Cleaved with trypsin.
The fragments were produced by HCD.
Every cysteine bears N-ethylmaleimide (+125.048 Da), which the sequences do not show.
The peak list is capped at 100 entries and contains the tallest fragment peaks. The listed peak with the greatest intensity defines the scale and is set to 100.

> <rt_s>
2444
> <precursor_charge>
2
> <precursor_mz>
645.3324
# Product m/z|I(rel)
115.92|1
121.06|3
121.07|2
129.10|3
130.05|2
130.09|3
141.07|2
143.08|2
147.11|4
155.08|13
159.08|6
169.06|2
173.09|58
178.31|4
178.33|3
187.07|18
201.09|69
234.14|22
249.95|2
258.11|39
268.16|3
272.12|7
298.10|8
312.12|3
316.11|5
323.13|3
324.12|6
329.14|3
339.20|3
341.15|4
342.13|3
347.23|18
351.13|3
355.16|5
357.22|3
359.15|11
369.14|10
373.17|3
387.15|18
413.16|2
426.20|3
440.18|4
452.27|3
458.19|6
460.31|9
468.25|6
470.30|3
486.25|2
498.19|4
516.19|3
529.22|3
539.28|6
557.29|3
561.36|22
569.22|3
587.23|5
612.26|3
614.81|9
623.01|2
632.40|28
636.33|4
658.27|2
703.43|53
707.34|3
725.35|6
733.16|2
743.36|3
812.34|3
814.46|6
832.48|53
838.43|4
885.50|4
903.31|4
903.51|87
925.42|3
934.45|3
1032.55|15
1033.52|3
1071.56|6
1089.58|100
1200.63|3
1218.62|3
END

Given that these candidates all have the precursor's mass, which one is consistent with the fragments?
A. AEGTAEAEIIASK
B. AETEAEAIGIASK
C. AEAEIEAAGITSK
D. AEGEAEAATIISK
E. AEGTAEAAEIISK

Choice D, AEGEAEAATIISK. The b and y ion matches total 8 for A, 5 for B, 6 for C, 19 for D and 10 for E.

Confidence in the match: 0.99
Matched peaks: y1+ +K = 147.11 | y2+ +S = 234.14 | y3+ +I = 347.23 | y4+ +I = 460.31 | y5+ +T = 561.36 | y6+ +A = 632.40 | y7+ +A = 703.43 | y8+ +E = 832.48 | y9+ +A = 903.51 | y9++ = 452.27 | y10+ +E = 1032.55 | y11+ +G = 1089.58 | y12+ +E = 1218.62 | b2+ +AE = 201.09 | b3+ +G = 258.11 | b4+ +E = 387.15 | b5+ +A = 458.19 | b6+ +E = 587.23 | b7+ +A = 658.27 | y1-H2O+ = 129.10 | y1-NH3+ = 130.09 | y8-H2O+ = 814.46 | y9-H2O+ = 885.50 | y11-H2O+ = 1071.56 | b4-H2O+ = 369.14 | b5-H2O+ = 440.18 | b6-H2O+ = 569.22 | b9-H2O+ = 812.34 | b10-H2O+ = 925.42 | a2+ = 173.09 | a4+ = 359.15 | precursor-H2O++ = 636.33 | internal AA = 143.08 | internal EG-CO = 159.08 | internal EG-H2O = 169.06 | internal EG = 187.07 | internal AEA = 272.12 | internal EGE-H2O = 298.10 | internal EGE = 316.11 | internal AATI = 357.22 | internal EAAT = 373.17